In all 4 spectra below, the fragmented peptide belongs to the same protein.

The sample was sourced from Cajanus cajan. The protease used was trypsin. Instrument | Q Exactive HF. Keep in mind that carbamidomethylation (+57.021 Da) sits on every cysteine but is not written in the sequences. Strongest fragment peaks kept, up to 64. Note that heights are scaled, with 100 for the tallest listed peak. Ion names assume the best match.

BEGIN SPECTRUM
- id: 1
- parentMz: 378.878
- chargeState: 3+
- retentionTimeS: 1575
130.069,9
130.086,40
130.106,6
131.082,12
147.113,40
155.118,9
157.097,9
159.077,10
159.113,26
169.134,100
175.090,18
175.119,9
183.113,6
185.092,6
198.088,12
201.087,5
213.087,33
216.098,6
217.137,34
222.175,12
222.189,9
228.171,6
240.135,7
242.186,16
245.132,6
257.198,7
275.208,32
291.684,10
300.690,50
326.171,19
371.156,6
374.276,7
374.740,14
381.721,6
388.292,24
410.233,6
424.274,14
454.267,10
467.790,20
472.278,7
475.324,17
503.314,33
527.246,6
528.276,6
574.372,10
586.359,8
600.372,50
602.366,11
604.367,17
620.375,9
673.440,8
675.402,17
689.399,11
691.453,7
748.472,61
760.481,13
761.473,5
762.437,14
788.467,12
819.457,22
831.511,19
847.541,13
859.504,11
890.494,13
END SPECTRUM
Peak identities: 130.09 is y(1)-NH3, 147.11 is y(1), 198.09 is AGS-H2O internal, 216.10 is AGS internal, 217.14 is a(2), 245.13 is b(2), 257.20 is y(2)-H2O, 275.21 is y(2), 374.28 is y(3), 381.72 is y(7)++, 410.23 is y(8)++, 475.32 is y(4), 586.36 is y(5)-H2O, 604.37 is y(5), 675.40 is y(6), 762.44 is y(7), 819.46 is y(8), 890.49 is y(9)
Interpretation: LMAGSAETVKK - 99%

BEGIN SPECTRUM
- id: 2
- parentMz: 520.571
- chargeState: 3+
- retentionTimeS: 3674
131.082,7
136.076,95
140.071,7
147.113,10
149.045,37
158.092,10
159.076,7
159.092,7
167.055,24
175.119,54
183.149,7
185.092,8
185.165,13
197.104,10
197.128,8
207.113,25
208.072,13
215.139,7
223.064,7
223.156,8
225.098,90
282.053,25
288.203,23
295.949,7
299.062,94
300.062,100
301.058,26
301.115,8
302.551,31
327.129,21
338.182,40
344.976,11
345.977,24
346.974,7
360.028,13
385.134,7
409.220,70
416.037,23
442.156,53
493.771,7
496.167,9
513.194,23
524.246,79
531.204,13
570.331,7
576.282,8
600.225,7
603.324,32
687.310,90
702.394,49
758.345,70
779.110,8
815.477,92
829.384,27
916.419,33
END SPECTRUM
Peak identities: 131.08 is SA-CO internal, 136.08 is imm Y, 158.09 is y(1)-NH3, 159.08 is SA internal, 175.12 is y(1), 301.12 is NDA internal, 327.13 is b(3)-H2O, 338.18 is y(2), 409.22 is y(3), 442.16 is b(4)-H2O, 513.19 is b(5)-H2O, 524.25 is y(4), 531.20 is b(5), 687.31 is y(5), 758.35 is y(6), 829.38 is y(7), 916.42 is y(8)
Interpretation: ETNDAISAAYDAYR - 99%

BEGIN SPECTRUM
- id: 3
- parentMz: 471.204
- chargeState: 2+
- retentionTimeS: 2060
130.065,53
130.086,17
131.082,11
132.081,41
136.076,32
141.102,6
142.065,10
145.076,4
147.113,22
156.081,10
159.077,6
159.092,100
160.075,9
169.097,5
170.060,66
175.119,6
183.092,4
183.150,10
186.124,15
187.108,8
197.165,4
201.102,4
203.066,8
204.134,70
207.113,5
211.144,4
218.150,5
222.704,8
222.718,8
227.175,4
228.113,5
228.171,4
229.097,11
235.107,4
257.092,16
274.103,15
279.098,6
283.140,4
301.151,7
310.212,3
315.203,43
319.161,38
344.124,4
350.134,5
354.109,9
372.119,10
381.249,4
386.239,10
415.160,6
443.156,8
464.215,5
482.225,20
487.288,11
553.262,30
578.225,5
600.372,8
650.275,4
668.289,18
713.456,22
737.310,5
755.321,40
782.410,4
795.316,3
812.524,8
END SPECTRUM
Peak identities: 130.09 is y(1)-NH3, 136.08 is imm Y, 147.11 is y(1), 159.09 is imm W, 186.12 is y(2)-H2O, 187.11 is y(2)-NH3, 203.07 is SD internal, 204.13 is y(2), 207.11 is AY-CO internal, 235.11 is AY internal, 274.10 is SDA internal, 279.10 is YD internal, 301.15 is y(3)-H2O, 319.16 is y(3), 350.13 is DAY internal, 464.22 is y(4)-H2O, 482.23 is y(4), 553.26 is y(5), 650.28 is y(6)-H2O, 668.29 is y(6), 737.31 is y(7)-H2O, 755.32 is y(7)
Interpretation: WSDAYDGK - 99%
Probably co-isolated: KVIITAPAK (2+, m/z 470.81): 218.15 is y(2), 228.17 is b(2), 315.20 is y(3), 386.24 is y(4), 487.29 is y(5), 600.37 is y(6), 713.46 is y(7), 812.52 is y(8)

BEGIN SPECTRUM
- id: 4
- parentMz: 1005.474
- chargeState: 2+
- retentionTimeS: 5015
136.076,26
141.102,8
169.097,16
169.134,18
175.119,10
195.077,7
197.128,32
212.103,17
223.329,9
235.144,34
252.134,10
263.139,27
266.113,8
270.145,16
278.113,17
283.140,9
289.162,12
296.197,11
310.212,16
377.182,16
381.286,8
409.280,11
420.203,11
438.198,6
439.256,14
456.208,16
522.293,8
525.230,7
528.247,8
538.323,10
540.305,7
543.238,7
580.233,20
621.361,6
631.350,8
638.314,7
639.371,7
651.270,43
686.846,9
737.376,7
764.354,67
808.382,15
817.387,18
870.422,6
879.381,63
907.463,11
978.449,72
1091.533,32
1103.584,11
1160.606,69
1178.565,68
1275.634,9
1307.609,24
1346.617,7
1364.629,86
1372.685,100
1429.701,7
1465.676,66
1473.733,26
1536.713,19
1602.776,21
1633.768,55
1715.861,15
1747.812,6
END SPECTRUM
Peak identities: 136.08 is imm Y, 141.10 is PA-CO internal, 169.10 is PA internal, 175.12 is y(1), 212.10 is NP internal, 235.14 is a(2), 252.13 is PAT-H2O internal, 263.14 is b(2), 270.15 is PAT internal, 278.11 is YN internal, 283.14 is NPA internal, 289.16 is y(3), 377.18 is b(3), 420.20 is y(4), 456.21 is PATGE internal, 528.25 is b(5)-NH3, 543.24 is PATGES internal, 580.23 is y(5), 651.27 is y(6), 764.35 is y(7), 808.38 is y(16)-H2O++, 817.39 is y(16)++, 879.38 is y(8), 978.45 is y(9), 1091.53 is y(10), 1178.57 is y(11), 1307.61 is y(12), 1346.62 is y(13)-H2O, 1364.63 is y(13), 1465.68 is y(14), 1536.71 is y(15), 1633.77 is y(16), 1747.81 is y(17)
Interpretation: VYNPATGESIVDIACMGGR - 99%
Probably co-isolated: VPVLETPDGPVFESNAIAR (2+, m/z 1006.03): 197.13 is b(2), 296.20 is b(3), 409.28 is b(4), 538.32 is b(5), 631.35 is y(6), 639.37 is b(6), 907.46 is y(8), 1103.58 is y(10), 1160.61 is y(11), 1275.63 is y(12), 1372.69 is y(13), 1473.73 is y(14), 1602.78 is y(15), 1715.86 is y(16)

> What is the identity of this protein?
Succinate-semialdehyde dehydrogenase (KK1_014481, A0A151SW95).

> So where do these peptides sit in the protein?
WSDAYDGK (28-35), VYNPATGESIVDIACMGGR (39-57), ETNDAISAAYDAYR (58-71), LMAGSAETVKK (250-260).

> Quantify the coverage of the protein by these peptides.
Covered residues: 52/484 (11%).